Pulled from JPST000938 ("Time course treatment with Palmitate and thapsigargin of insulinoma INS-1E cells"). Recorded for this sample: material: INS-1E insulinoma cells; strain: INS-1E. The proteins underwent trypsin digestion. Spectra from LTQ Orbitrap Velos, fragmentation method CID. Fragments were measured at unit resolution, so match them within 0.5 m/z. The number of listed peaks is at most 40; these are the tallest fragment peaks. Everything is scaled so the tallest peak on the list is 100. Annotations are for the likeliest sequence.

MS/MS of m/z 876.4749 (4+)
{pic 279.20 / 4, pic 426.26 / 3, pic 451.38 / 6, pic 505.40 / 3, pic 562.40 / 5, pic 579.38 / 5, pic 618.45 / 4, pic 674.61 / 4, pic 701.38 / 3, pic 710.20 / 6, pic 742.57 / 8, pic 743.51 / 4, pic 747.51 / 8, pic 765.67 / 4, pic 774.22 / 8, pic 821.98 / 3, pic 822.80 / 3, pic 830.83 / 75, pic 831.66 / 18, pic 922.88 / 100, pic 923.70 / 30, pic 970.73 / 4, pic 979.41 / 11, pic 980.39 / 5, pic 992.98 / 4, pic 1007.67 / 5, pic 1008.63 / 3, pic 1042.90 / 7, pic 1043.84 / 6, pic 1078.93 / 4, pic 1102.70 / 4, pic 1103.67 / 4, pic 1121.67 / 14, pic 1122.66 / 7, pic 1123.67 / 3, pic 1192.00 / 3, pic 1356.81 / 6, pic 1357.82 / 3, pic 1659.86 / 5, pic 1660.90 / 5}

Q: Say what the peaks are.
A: 451.38: y1, 579.38: y2, 742.57: y3, 1356.81: y9, 922.88: y13^2, 979.41: y14^2, 1078.93: y16^2, 505.40: b2, 618.45: b3, 747.51: b4, 1007.67: b6, 1121.67: b7, 774.22: b11^2, 1659.86: b12, 830.83: b12^2, 562.40: y2-NH3, 1103.67: b7-H2O, 743.51: y3 13C, 1008.63: b6 13C, 1357.82: y9 13C, 1660.90: b12 13C

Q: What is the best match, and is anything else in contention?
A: (+304.21)-TVLELM(+15.99)NPEAQLPQVYPFAADLYQK(+304.21) (very strong, 99%)